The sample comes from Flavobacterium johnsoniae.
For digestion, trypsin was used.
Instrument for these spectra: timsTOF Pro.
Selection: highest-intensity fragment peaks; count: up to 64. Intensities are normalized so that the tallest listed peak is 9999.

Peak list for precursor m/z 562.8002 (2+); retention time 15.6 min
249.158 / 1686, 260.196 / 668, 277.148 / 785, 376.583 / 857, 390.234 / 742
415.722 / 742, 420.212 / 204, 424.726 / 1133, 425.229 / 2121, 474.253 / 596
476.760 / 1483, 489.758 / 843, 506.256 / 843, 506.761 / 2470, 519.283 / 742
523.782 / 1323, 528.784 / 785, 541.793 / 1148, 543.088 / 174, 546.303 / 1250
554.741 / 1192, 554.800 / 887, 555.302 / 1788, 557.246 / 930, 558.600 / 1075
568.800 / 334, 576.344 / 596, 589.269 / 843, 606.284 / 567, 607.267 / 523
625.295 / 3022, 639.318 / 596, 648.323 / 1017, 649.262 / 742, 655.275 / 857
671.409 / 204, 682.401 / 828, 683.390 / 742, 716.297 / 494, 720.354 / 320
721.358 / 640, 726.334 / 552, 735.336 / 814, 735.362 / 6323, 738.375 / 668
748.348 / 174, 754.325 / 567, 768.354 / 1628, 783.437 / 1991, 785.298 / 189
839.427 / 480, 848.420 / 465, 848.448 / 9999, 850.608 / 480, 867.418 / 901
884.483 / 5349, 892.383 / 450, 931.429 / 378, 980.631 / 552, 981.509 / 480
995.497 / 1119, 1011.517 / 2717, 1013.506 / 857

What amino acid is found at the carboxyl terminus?
Lysine, written K.

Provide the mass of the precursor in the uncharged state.
In daltons, 1123.586, from (m/z − 1.00728) × 2.

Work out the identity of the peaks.
ion	m/z
y4	519.28
y5	648.32
y6	735.36
y7	848.45
y7^2	424.73
y8	1011.52
y8^2	506.26
b3	390.23
b8^2	489.76
y7-H2O^2	415.72
a2	249.16

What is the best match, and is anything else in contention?
#1 IYLSETDRK [99%]

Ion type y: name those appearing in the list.
y4, y5, y6, y7 and y8.

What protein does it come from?
Large ribosomal subunit assembly factor BipA (bipA, A0A1M5JGF5), residues 586 to 594.

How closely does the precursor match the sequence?
Expected m/z 562.8009; deviation -1.3 ppm.